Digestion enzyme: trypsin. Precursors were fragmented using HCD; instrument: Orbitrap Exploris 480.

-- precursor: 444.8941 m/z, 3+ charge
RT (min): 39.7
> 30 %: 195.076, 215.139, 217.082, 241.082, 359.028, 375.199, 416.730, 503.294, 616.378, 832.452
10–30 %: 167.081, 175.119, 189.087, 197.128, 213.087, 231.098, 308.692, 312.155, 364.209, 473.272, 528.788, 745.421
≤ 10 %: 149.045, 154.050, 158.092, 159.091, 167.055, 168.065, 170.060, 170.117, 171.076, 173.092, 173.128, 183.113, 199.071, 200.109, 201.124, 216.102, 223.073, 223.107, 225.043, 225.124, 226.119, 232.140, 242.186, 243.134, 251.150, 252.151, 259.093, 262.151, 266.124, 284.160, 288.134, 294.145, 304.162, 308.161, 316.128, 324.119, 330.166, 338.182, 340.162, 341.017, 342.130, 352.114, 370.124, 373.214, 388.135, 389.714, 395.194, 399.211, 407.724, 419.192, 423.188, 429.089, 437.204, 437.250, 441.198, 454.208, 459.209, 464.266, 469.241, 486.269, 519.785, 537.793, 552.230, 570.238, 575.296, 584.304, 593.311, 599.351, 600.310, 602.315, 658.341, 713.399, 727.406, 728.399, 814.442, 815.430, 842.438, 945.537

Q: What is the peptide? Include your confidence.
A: EEEISELKAER [99%]

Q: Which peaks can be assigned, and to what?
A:
ion	m/z
y7^2	416.730
y4	503.294
y3	375.199
y7	832.452
y5	616.378
b2-H2O	241.082
SE internal	217.082
EI-CO internal	215.139
y1	175.119
y9-H2O^2	528.788
y5^2	308.692
y8^2	473.272
y6-H2O^2	364.209
a2	231.098
SE-CO internal	189.087
y6	745.421
EIS-H2O internal	312.155
y9^2	537.793
b2	259.093
SE-H2O internal	199.071
y6^2	373.214
b3-H2O	370.124
y2	304.162
LK internal	242.186
y4^2	252.151
EIS internal	330.166
EI internal	243.134
EI-H2O internal	225.124
IS internal	201.124
IS-CO internal	173.128
y7-H2O^2	407.724
y7-NH3	815.430
y10-H2O^2	593.311
y4-NH3	486.269
y7-H2O	814.442
y1-NH3	158.092
IS-H2O internal	183.113
y6-H2O	727.406
y8	945.537
y5-NH3	599.351
EEIS internal	459.209
y8-H2O^2	464.266
y10^2	602.315
b3	388.135
b5-H2O	570.238
y6-NH3	728.399

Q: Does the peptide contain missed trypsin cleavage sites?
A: 1, namely after K8.

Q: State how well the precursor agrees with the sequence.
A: Theory gives m/z 444.8929; the error is then +2.7 ppm.